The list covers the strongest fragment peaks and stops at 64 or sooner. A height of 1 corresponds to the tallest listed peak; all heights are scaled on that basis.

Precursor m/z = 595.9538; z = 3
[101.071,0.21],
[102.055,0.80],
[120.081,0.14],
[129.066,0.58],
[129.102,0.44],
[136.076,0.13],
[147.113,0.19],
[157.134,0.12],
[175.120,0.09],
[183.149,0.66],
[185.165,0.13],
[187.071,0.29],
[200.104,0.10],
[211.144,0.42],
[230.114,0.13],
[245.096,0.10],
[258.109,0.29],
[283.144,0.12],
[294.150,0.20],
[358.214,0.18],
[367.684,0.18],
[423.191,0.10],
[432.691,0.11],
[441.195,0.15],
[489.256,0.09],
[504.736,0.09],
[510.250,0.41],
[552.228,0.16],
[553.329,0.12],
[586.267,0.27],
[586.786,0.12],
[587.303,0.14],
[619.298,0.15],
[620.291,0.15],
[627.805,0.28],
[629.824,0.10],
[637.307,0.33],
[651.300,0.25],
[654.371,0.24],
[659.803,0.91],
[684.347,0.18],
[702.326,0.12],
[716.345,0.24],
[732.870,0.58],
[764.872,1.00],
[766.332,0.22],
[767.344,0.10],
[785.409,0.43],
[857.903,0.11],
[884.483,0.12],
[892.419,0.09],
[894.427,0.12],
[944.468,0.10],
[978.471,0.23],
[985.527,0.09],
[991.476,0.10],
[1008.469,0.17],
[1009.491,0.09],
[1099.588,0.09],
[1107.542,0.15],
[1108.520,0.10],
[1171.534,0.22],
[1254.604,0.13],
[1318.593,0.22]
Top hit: AGEPIFYNKDVEEM(ox)K (very high, 99%)
PTMs: oxidation on M14
Calculated monoisotopic mass: 1784.8291 Da
Precursor error: +5.9 ppm
Explained intensity: 74%
Cleavages seen: 14 of 14
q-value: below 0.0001
Organism: Cellulophaga lytica
Observed mass: 1784.840 Da
Order not shown by the fragments: none
Interpreted peaks:
[101.071,0.21] (a2),
[102.055,0.80] (immonium E),
[120.081,0.14] (immonium F),
[129.066,0.58] (b2),
[129.102,0.44] (y1-18),
[136.076,0.13] (immonium Y),
[147.113,0.19] (y1),
[157.134,0.12] (?),
[175.120,0.09] (?),
[183.149,0.66] (int(PI-28)),
[185.165,0.13] (?),
[187.071,0.29] (int(GE)),
[200.104,0.10] (?),
[211.144,0.42] (int(PI)),
[230.114,0.13] (a3),
[245.096,0.10] (?),
[258.109,0.29] (b3),
[283.144,0.12] (?),
[294.150,0.20] (y2),
[358.214,0.18] (int(PIF)),
[367.684,0.18] (?),
[423.191,0.10] (y3),
[432.691,0.11] (?),
[441.195,0.15] (?),
[489.256,0.09] (?),
[504.736,0.09] (y8^2),
[510.250,0.41] (y12^3),
[552.228,0.16] (y4),
[553.329,0.12] (?),
[586.267,0.27] (y9^2),
[586.786,0.12] (?),
[587.303,0.14] (y5-64),
[619.298,0.15] (?),
[620.291,0.15] (?),
[627.805,0.28] (y10-64^2),
[629.824,0.10] (?),
[637.307,0.33] (?),
[651.300,0.25] (y5),
[654.371,0.24] (?),
[659.803,0.91] (y10^2),
[684.347,0.18] (y11-64^2),
[702.326,0.12] (y6-64),
[716.345,0.24] (y11^2),
[732.870,0.58] (y12-64^2),
[764.872,1.00] (y12^2),
[766.332,0.22] (y6),
[767.344,0.10] (?),
[785.409,0.43] (?),
[857.903,0.11] (y14^2),
[884.483,0.12] (?),
[892.419,0.09] (b8),
[894.427,0.12] (y7),
[944.468,0.10] (y8-64),
[978.471,0.23] (?),
[985.527,0.09] (?),
[991.476,0.10] (?),
[1008.469,0.17] (y8),
[1009.491,0.09] (?),
[1099.588,0.09] (?),
[1107.542,0.15] (?),
[1108.520,0.10] (?),
[1171.534,0.22] (y9),
[1254.604,0.13] (y10-64),
[1318.593,0.22] (y10)

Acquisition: The study covers Cellulophaga lytica and Pseudosulfitobacter pseudonitzschiae. Sample conditions: material: cells from agar colonies; medium: RMAR agar (1.2% agar). Cleavage enzyme: trypsin. Instrument and fragmentation method: Orbitrap Exploris 480, HCD.